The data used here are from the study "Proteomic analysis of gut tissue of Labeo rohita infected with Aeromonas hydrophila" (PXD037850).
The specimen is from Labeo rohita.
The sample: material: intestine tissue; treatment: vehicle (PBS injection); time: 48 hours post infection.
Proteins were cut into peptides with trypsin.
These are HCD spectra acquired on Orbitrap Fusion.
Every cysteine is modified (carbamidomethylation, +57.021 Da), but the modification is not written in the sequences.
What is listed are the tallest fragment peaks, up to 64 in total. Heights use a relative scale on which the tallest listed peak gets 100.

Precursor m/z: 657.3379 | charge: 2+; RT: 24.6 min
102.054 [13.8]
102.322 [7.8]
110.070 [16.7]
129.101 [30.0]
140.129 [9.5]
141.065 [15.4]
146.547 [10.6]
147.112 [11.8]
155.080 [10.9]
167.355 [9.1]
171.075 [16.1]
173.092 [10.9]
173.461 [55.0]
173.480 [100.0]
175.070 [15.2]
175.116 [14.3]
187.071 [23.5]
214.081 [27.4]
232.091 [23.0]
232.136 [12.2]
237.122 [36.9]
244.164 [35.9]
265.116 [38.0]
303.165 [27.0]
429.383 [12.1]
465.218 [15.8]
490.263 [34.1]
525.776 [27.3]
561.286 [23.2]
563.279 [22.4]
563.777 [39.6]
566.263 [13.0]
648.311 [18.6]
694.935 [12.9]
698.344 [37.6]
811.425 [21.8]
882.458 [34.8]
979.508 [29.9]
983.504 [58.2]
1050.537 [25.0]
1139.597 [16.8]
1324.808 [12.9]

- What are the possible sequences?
  SSGVTAIHSETPK
Posterior probability: 0.99

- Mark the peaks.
  immonium E	102.054
immonium H	110.070
y1-H2O	129.101
y1	147.112
b2	175.070
b3-H2O	214.081
b3	232.091
y2	244.164
y5	561.286
y6	698.344
y7	811.425
y8	882.458
y9	983.504
y11	1139.597

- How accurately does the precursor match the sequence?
  The calculated m/z comes out at 657.3384, for an error of -0.8 ppm.

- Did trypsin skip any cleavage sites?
  Missed cleavages: none.